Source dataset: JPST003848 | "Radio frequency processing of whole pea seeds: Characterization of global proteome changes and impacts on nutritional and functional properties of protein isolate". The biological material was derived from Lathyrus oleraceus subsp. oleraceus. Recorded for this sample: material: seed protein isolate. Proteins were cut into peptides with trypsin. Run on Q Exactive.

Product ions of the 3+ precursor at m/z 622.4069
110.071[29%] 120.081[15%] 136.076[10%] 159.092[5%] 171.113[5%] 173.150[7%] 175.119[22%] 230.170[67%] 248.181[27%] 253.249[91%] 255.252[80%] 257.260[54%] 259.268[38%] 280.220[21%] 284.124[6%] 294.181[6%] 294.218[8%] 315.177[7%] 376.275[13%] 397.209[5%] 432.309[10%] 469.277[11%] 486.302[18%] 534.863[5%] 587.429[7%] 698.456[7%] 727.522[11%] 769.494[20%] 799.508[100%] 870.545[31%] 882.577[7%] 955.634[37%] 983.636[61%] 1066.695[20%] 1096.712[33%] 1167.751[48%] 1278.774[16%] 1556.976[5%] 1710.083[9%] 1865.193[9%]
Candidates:
1. [+229.1629]-K[+229.1629]PDALIAVLPTLR, confident
Formula: C81[13C]8H155N19[15N]2O21
Calculated mass: 1864.1915 Da
Backbone bonds with an ion: 8 of 12
Protein match: Transmembrane protein (KIW84_072066, A0A9D4VL80)
Organism: Pisum sativum
Order not shown by the fragments: P2-D3, V8-L9, P10-L12
Fragment annotation: 175.119 = y1 +R | 486.302 = y4 +PTL | 698.456 = y6 +VL | 769.494 = y7 +A | 882.577 = y8 +I | 1066.695 = y10 +AL | 1278.774 = y12 +PD | 587.429 = b1 +[+229.1629]-K[+229.1629] | 294.218 = b1++ | 799.508 = b3 +PD | 870.545 = b4 +A | 983.636 = b5 +L | 1096.712 = b6 +I | 1167.751 = b7 +A | 469.277 = y4-NH3 | 955.634 = a5 | 1865.193 = precursor | 171.113 = internal AV | 284.124 = internal PDA | 397.209 = internal PDAL | 230.170 = whole tag